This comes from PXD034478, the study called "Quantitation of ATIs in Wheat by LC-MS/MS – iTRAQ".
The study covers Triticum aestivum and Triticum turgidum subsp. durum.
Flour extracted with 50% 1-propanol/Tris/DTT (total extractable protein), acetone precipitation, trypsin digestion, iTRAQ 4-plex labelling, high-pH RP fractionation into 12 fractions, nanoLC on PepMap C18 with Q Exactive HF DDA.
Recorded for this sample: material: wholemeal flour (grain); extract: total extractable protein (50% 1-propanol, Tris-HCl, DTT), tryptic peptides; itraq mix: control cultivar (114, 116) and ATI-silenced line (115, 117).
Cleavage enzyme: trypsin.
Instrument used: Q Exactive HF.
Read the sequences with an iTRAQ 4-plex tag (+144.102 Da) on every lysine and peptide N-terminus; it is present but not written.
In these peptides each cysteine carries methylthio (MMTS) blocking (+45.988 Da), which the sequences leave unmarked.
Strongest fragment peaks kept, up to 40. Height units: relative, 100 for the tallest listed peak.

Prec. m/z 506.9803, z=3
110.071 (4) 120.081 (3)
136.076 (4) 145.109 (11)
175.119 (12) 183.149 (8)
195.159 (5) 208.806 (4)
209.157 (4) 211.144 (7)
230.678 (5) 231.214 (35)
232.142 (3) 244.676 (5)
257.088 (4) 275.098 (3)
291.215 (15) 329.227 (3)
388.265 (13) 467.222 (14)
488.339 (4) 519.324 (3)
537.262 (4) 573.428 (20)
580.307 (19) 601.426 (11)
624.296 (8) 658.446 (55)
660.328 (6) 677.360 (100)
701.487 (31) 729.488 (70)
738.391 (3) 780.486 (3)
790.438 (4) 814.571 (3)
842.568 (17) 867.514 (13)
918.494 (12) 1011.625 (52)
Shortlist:
1. KALGALPLYER: 0.99
Molecular formula: C65[13C]6H119N17[15N]2O17 | Calculated mass: 1517.9173 Da | Error: +1.1 ppm | Explained intensity: 70% | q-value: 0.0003 | Precursor neutral mass: 1517.919 Da
Peaks accounted for:
* 136.076 = imm. Y
* 145.109 = whole tag
* 175.119 = y1
* 183.149 = LP-CO internal
* 209.157 = b1^2+
* 211.144 = LP internal
* 244.676 = b2^2+
* 467.222 = y3
* 488.339 = b2
* 573.428 = a3
* 580.307 = y4
* 601.426 = b3
* 658.446 = b4
* 660.328 = y5-NH3
* 677.360 = y5
* 701.487 = a5
* 729.488 = b5
* 790.438 = y6
* 814.571 = a6
* 842.568 = b6
* 918.494 = y8